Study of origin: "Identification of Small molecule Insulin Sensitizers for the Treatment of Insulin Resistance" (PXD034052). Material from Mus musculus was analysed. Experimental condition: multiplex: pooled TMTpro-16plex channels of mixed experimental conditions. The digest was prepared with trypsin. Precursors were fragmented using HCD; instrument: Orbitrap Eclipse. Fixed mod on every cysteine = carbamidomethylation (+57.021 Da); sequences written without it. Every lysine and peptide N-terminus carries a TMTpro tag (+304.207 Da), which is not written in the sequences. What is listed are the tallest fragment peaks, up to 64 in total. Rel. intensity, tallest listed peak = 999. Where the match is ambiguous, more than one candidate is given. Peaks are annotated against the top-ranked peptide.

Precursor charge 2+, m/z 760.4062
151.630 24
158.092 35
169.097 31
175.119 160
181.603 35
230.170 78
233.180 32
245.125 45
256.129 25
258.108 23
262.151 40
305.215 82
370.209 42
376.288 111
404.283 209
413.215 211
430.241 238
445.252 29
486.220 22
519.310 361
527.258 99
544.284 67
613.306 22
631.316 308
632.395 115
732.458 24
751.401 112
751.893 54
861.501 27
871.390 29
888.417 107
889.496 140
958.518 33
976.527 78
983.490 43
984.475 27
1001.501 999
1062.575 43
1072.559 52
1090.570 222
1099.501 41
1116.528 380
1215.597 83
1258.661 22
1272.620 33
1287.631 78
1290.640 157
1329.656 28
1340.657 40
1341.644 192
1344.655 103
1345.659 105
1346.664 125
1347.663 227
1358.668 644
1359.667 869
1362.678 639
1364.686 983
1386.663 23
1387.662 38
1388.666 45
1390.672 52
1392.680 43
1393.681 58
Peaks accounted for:
| m/z | ion |
|---|---|
| 175.119 | y1+ +R |
| 262.151 | y2+ +S |
| 430.241 | y4+ +PA |
| 544.284 | y5+ +N |
| 631.316 | y6+ +S |
| 888.417 | y8+ +QE |
| 1001.501 | y9+ +L |
| 1116.528 | y10+ +D |
| 404.283 | b1+ +V |
| 519.310 | b2+ +D |
| 632.395 | b3+ +L |
| 889.496 | b5+ +QE |
| 976.527 | b6+ +S |
| 1090.570 | b7+ +N |
| 1258.661 | b9+ +PA |
| 158.092 | y1-NH3+ |
| 245.125 | y2-NH3+ |
| 413.215 | y4-NH3+ |
| 527.258 | y5-NH3+ |
| 613.306 | y6-H2O+ |
| 871.390 | y8-NH3+ |
| 983.490 | y9-H2O+ |
| 984.475 | y9-NH3+ |
| 1099.501 | y10-NH3+ |
| 958.518 | b6-H2O+ |
| 1072.559 | b7-H2O+ |
| 376.288 | a1+ |
| 861.501 | a5+ |
| 1062.575 | a7+ |
| 751.401 | p-H2O++ |
| 751.893 | p-NH3++ |
| 169.097 | PA internal |
| 256.129 | PAS internal |
| 258.108 | QE internal |
| 486.220 | DLQE internal |
| 305.215 | tag ion |
Proposed sequence: VDLQESNPASR (firm, 99%)
PTMs: only the fixed ones
Bonds covered: 8 of 10
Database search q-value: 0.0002
Protein's organism: Mus musculus
Precursor neutral mass: 1518.798 Da
Termini: one end was not made by the enzyme
Stretches of unproven order: Q4-E5, P8-A9